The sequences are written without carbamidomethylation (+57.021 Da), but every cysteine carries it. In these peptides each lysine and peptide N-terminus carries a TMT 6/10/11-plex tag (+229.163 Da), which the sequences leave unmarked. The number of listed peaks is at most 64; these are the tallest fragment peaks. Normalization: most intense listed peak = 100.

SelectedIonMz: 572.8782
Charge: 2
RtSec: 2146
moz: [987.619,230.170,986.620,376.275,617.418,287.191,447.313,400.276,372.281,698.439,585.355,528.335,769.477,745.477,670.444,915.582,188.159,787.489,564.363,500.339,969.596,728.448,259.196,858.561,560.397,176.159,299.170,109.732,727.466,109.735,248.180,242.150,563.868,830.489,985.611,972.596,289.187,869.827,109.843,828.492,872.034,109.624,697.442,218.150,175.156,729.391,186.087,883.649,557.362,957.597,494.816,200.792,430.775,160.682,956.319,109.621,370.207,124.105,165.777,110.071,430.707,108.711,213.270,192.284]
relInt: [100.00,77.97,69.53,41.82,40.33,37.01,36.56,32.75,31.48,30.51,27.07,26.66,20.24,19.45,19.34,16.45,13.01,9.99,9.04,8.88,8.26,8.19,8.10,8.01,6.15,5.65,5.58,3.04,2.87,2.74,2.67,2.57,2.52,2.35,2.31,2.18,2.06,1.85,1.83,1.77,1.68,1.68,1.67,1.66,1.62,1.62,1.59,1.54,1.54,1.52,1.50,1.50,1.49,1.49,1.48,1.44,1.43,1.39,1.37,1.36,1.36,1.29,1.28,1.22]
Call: GIQGLAK 99%
Modified residues: only the fixed ones; Calculated mass: 1143.7381 Da; Error: +3.2 ppm; Share of listed intensity explained: 64%; Bonds covered: 6 of 6; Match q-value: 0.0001; From protein: Flap endonuclease 1 (FEN1, P39748); Residues the ladder does not order: none
Identified fragments:
376.275,y1
447.313,y2
560.397,y3
617.418,y4
745.477,y5
858.561,y6
287.191,b1
400.276,b2
528.335,b3
585.355,b4
698.439,b5
769.477,b6
728.448,y5-NH3
259.196,a1
372.281,a2
500.339,a3
557.362,a4
670.444,a5
563.868,parent-H2O²⁺
564.363,parent-NH3²⁺
186.087,internal-QG
242.150,internal-IQ
299.170,internal-IQG
370.207,internal-QGLA
230.170,whole tag

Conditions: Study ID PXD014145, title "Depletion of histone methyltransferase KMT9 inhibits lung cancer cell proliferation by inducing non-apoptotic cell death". organism=Homo sapiens. Sample details: strain: A549; material: cells; time: 3 days after transfection; medium: DMEM with 10% fetal calf serum; mixed conditions: siControl and siKMT9alpha knock-down, 4 replicates each. enzyme=trypsin. Spectra were recorded on Q Exactive using HCD fragmentation.